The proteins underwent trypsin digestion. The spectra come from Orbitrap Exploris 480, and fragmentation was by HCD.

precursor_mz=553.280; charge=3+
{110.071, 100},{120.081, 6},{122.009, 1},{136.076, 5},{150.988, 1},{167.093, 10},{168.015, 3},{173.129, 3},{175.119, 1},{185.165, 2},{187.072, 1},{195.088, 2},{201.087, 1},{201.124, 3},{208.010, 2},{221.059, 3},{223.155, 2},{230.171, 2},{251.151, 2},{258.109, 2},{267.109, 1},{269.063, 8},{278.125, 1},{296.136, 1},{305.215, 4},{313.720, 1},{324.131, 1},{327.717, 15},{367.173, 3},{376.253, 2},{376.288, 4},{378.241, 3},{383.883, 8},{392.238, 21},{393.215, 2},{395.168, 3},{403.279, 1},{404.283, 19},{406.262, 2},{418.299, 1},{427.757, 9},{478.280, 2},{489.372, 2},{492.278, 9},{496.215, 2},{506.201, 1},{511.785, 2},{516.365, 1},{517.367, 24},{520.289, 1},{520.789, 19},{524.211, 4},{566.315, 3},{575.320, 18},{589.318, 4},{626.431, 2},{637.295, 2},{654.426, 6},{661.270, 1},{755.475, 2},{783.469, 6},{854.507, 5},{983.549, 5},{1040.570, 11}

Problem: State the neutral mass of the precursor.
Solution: 1656.818 Da = 3 × (m/z − 1.00728).

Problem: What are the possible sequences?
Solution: [TMTpro]-VLHEAEGHIVTC[Methylthio] (prob. 99%)

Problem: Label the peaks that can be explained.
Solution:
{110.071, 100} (imm. H),{120.081, 6} (unassigned),{122.009, 1} (unassigned),{136.076, 5} (unassigned),{150.988, 1} (unassigned),{167.093, 10} (int GH-CO),{168.015, 3} (y1),{173.129, 3} (int VT-CO),{175.119, 1} (unassigned),{185.165, 2} (unassigned),{187.072, 1} (int EG),{195.088, 2} (int GH),{201.087, 1} (int EA),{201.124, 3} (int VT),{208.010, 2} (unassigned),{221.059, 3} (unassigned),{223.155, 2} (int LH-CO),{230.171, 2} (unassigned),{251.151, 2} (int LH),{258.109, 2} (int AEG),{267.109, 1} (int HE),{269.063, 8} (y2),{278.125, 1} (unassigned),{296.136, 1} (unassigned),{305.215, 4} (intact tag),{313.720, 1} (unassigned),{324.131, 1} (int EGH),{327.717, 15} (b3²⁺),{367.173, 3} (unassigned),{376.253, 2} (unassigned),{376.288, 4} (a1),{378.241, 3} (unassigned),{383.883, 8} (unassigned),{392.238, 21} (b4²⁺),{393.215, 2} (unassigned),{395.168, 3} (int AEGH),{403.279, 1} (unassigned),{404.283, 19} (b1),{406.262, 2} (unassigned),{418.299, 1} (unassigned),{427.757, 9} (b5²⁺),{478.280, 2} (unassigned),{489.372, 2} (a2),{492.278, 9} (b6²⁺),{496.215, 2} (unassigned),{506.201, 1} (unassigned),{511.785, 2} (b7-H2O²⁺),{516.365, 1} (unassigned),{517.367, 24} (b2),{520.289, 1} (unassigned),{520.789, 19} (b7²⁺),{524.211, 4} (unassigned),{566.315, 3} (unassigned),{575.320, 18} (unassigned),{589.318, 4} (b8²⁺),{626.431, 2} (a3),{637.295, 2} (unassigned),{654.426, 6} (b3),{661.270, 1} (unassigned),{755.475, 2} (a4),{783.469, 6} (b4),{854.507, 5} (b5),{983.549, 5} (b6),{1040.570, 11} (b7)

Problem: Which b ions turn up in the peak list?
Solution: b1, b2, b3, b4, b5, b6, b7 and b8.